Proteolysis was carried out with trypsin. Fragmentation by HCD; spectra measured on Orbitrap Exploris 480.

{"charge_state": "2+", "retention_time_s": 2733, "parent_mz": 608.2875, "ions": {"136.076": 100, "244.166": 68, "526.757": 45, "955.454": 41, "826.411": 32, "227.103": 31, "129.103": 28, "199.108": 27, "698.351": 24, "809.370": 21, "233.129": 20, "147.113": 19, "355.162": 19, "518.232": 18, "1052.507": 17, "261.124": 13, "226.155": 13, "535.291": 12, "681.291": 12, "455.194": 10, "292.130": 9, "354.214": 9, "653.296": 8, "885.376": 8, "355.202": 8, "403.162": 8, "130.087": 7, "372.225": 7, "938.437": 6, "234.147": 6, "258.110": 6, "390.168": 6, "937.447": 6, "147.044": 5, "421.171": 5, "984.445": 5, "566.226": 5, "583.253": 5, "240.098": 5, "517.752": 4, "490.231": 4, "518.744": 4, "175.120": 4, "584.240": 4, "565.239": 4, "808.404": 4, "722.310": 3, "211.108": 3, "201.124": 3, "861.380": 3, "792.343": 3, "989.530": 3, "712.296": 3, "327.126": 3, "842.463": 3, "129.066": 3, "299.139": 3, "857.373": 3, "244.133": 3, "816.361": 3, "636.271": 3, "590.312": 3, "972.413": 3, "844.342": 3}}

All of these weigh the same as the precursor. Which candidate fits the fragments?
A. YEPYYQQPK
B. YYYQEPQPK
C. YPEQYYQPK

The answer is C.

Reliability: 99%
Peak labels:
147.11	y1
244.17	y2
372.23	y3
535.29	y4
698.35	y5
826.41	y6
955.45	y7
1052.51	y8
526.76	y8^2
261.12	b2
390.17	b3
681.29	b5
972.41	b7
129.10	y1-H2O
130.09	y1-NH3
226.16	y2-H2O
354.21	y3-H2O
355.20	y3-NH3
937.45	y7-H2O
517.75	y8-H2O^2
233.13	a2
653.30	a5
199.11	int. PE-CO
227.10	int. PE
240.10	int. EQ-H2O
258.11	int. EQ
292.13	int. QY
355.16	int. PEQ
403.16	int. EQY-H2O
421.17	int. EQY
455.19	int. QYY
583.25	int. QYYQ
584.24	int. EQYY
136.08	imm Y